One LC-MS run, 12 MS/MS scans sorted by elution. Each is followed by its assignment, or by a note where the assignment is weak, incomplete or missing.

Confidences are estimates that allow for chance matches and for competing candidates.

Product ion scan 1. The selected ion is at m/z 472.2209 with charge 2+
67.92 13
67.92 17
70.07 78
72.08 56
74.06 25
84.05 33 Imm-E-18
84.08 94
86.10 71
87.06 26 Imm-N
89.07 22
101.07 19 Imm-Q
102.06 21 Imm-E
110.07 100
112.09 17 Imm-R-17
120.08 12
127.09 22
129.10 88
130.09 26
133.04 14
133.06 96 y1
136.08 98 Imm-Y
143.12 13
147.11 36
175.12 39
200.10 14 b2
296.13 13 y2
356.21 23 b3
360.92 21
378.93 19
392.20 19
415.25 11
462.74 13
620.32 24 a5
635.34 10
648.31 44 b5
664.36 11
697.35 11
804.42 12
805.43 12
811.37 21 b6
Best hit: AQRYEYN (confidence 0.90)
Mass error: +8.2 ppm; Share of listed intensity explained: 34%; Bond coverage: 4 of 6; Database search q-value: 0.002; Neutral mass: 942.427 Da

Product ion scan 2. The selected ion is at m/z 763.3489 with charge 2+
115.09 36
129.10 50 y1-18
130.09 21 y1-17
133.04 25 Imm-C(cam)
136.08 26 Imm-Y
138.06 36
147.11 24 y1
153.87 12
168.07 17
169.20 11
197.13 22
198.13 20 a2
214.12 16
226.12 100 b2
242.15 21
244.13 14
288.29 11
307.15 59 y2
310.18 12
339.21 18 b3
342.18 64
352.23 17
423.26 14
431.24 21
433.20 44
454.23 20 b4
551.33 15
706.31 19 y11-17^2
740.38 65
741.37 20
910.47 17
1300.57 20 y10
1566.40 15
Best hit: PQLDKDQC[+57.0215]AYC[+57.0215]K (confidence 0.90)
Mass error: +8.6 ppm; Share of listed intensity explained: 45%; Bond coverage: 5 of 11; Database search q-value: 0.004; Neutral mass: 1524.683 Da

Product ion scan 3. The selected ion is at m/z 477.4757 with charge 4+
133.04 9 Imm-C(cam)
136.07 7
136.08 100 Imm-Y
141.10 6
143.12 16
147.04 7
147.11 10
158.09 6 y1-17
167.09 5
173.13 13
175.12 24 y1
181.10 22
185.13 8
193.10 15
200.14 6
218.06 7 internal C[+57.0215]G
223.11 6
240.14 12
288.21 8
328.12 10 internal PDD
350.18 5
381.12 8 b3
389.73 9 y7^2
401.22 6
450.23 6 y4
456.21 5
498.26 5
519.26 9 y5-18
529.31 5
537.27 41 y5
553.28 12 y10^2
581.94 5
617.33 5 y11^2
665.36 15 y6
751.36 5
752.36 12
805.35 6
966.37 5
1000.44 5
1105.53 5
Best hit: YC[+57.0215]GYEKPDDIKSTSSR with an M+1 precursor (confidence 0.99)
Share of listed intensity explained: 55%; Bond coverage: 8 of 15; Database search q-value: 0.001; Neutral mass: 1905.874 Da (M+1 peak)

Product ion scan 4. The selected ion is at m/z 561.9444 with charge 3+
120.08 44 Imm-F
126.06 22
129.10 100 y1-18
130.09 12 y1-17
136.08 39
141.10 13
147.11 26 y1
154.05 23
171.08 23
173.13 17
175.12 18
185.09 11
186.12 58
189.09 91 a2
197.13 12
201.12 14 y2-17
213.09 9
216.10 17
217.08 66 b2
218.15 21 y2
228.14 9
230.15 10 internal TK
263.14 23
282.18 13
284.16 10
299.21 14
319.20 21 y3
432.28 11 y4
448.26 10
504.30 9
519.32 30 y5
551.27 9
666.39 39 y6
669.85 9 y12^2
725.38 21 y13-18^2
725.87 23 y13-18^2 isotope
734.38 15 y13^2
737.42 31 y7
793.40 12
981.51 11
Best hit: SEETKQN[+0.9840]EAFSLTAK (confidence 0.90); or SEETKQ[+0.9840]NEAFSLTAK (confidence 0.05)
Mass error: +6.8 ppm; Share of listed intensity explained: 60%; Bond coverage: 9 of 14; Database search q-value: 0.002; Neutral mass: 1682.811 Da

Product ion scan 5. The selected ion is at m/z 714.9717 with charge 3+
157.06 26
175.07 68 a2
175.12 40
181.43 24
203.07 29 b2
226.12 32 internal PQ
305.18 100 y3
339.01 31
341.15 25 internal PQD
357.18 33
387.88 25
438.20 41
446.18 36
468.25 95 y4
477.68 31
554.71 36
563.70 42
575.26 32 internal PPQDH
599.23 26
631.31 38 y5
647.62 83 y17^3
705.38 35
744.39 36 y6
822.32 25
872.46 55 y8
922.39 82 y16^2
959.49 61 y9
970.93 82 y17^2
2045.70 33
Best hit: DSPPQDHSC[+57.0215]C[+57.0215]SGALYYGTK (confidence 0.90)
Mass error: +7.0 ppm; Share of listed intensity explained: 63%; Bond coverage: 8 of 18; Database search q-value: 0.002; Neutral mass: 2141.893 Da

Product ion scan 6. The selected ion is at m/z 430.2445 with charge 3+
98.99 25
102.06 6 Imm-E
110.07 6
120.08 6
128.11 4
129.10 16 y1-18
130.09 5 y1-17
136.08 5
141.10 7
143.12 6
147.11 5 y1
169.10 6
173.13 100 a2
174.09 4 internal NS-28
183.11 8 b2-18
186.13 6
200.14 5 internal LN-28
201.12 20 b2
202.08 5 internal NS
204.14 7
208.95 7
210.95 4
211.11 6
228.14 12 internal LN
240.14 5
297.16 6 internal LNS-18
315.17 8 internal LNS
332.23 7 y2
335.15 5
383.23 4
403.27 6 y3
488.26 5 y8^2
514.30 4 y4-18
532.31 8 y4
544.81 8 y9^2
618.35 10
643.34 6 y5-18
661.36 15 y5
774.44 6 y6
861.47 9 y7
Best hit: SLLNSLEEAK[+57.0215]K (confidence 0.75)
Neutral mass: 1287.712 Da

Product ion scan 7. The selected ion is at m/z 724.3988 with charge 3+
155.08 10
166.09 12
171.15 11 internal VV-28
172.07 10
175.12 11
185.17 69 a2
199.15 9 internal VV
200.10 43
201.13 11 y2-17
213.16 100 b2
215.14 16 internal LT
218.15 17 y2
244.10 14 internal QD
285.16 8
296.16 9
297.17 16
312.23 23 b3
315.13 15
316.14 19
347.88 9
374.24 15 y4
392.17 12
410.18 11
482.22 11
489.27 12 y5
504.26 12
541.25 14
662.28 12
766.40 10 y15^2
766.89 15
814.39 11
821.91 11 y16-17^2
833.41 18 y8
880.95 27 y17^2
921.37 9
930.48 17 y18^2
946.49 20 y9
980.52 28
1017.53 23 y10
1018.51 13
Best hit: VLVVTQGSNAK[+57.0215]ALTQDDGVAK (confidence 0.70)
Neutral mass: 2170.175 Da

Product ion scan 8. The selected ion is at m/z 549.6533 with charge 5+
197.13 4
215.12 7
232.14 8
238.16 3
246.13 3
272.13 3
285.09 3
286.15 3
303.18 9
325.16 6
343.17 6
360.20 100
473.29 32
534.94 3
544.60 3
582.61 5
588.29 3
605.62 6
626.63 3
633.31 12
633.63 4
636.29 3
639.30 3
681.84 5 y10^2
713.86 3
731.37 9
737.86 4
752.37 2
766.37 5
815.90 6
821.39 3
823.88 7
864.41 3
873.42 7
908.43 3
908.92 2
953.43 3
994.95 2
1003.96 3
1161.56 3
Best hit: AFPEVC[+57.0215]NETMMALWEEC[+57.0215]KPC[+57.0215]LK with an M+1 precursor (confidence 0.35)
Neutral mass: 2743.230 Da (M+1 peak)

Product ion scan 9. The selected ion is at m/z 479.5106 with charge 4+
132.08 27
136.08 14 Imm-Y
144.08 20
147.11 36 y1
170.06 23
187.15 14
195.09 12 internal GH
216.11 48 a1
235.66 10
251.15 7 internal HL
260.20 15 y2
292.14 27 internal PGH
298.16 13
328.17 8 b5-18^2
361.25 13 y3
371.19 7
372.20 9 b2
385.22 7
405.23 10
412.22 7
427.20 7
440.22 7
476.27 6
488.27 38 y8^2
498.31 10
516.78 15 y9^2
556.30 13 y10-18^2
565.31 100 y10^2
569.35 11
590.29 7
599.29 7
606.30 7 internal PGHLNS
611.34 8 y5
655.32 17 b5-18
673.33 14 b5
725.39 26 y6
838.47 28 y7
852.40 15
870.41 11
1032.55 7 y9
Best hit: [+57.0215]-WKEATIPGHLNSYTIK (confidence 0.35); or WK[+57.0215]EATIPGHLNSYTIK (confidence 0.30); or WKE[+57.0215]ATIPGHLNSYTIK (confidence 0.05)
Neutral mass: 1914.013 Da

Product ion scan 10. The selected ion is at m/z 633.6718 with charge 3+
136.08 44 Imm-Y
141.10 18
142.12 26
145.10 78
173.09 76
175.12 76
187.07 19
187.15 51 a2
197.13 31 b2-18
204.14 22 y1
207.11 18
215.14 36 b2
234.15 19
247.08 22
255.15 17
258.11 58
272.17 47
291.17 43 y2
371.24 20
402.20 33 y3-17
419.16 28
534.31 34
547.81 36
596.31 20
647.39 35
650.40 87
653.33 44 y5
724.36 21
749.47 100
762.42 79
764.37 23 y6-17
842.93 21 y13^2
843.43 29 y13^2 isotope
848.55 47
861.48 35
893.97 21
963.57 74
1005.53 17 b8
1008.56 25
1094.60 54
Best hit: LTEQYKELLQSFQSK[+57.0215] (confidence 0.40)
Neutral mass: 1897.994 Da

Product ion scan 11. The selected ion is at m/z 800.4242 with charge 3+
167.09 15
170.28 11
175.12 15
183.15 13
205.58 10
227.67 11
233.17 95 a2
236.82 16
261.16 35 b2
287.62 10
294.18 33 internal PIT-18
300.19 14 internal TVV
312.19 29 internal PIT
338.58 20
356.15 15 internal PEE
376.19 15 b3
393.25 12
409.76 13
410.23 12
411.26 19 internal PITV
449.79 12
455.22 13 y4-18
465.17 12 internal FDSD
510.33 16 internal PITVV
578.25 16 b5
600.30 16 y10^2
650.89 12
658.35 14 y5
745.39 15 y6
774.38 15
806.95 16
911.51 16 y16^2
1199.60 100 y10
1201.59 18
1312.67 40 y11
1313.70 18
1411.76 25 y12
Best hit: LFDSDPITVVLPEEVSK[+57.0215]DNPK (confidence 0.30); or LFDSDPITVVLPEEVSKD[+57.0215]NPK (confidence 0.05)
Neutral mass: 2398.251 Da

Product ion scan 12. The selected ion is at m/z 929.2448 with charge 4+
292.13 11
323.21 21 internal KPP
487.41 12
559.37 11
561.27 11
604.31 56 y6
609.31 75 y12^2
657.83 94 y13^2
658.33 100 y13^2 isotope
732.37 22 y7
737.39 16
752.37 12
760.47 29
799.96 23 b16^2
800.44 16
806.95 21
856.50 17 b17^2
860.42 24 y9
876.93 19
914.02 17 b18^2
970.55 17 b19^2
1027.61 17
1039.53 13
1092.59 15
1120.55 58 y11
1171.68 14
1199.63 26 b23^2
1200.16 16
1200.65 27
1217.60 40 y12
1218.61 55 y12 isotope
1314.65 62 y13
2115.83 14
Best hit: SKPPKPQVLPDSGGPLIDLLTEDPPPYGAQPSSSAR with an M+2 precursor (confidence 0.90)
Share of listed intensity explained: 72%; Bond coverage: 10 of 35; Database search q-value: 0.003; Neutral mass: 3712.950 Da (M+2 peak)

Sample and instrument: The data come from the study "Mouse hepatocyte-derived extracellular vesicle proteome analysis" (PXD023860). Sample source (organism): Mus musculus. Sample details: strain: AML12; material: extracellular vesicles from hepatocyte conditioned medium; genotype: wild type; medium: serum-free medium; time: 48 h conditioning; extract: ultracentrifugation EV pellet. Protein cleavage by trypsin. The spectra were recorded on Q Exactive.